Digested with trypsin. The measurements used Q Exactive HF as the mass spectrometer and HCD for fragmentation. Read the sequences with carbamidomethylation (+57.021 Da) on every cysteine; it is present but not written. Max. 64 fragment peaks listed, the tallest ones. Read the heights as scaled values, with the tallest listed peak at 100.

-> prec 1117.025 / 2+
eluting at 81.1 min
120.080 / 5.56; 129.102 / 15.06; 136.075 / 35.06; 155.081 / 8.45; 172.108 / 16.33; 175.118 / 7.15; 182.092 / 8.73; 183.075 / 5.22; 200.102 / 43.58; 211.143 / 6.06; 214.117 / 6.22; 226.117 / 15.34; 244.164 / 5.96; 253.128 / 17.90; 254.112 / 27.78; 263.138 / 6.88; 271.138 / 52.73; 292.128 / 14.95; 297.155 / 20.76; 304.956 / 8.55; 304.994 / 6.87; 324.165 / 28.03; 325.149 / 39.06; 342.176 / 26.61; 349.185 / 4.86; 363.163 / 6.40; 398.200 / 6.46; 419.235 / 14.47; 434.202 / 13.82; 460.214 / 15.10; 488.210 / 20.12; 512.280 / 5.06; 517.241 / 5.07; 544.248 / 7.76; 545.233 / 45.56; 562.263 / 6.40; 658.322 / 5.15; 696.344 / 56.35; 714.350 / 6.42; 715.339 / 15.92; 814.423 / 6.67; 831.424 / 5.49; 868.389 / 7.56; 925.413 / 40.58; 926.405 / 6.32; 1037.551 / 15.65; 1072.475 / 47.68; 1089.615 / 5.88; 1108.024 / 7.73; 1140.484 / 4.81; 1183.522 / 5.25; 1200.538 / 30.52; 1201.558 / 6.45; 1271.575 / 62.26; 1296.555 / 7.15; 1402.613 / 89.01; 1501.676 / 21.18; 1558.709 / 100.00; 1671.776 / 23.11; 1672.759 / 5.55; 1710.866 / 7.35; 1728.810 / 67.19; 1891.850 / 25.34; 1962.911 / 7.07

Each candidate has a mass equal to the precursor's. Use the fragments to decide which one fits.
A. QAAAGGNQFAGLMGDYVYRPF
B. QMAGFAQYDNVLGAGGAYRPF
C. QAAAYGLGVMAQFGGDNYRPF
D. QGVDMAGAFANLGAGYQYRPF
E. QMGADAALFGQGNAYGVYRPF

Result: C, QAAAYGLGVMAQFGGDNYRPF.

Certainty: 0.99
Peak assignments: 263.138 y2, 419.235 y3, 696.344 y5, 868.389 y7, 925.413 y8, 1072.475 y9, 1200.538 y10, 1271.575 y11, 1402.613 y12, 1501.676 y13, 1558.709 y14, 1671.776 y15, 1728.810 y16, 1891.850 y17, 1962.911 y18, 200.102 b2, 271.138 b3, 342.176 b4, 562.263 b6, 831.424 b9, 1183.522 y10-NH3, 182.092 b2-H2O, 183.075 b2-NH3, 253.128 b3-H2O, 254.112 b3-NH3, 324.165 b4-H2O, 325.149 b4-NH3, 488.210 b5-NH3, 544.248 b6-H2O, 545.233 b6-NH3, 658.322 b7-NH3, 714.350 b8-H2O, 715.339 b8-NH3, 172.108 a2, 1108.024 precursor-H2O²⁺, 214.117 internal AAA, 292.128 internal AYG, 363.163 internal AAYG, 120.080 Imm-F, 136.075 Imm-Y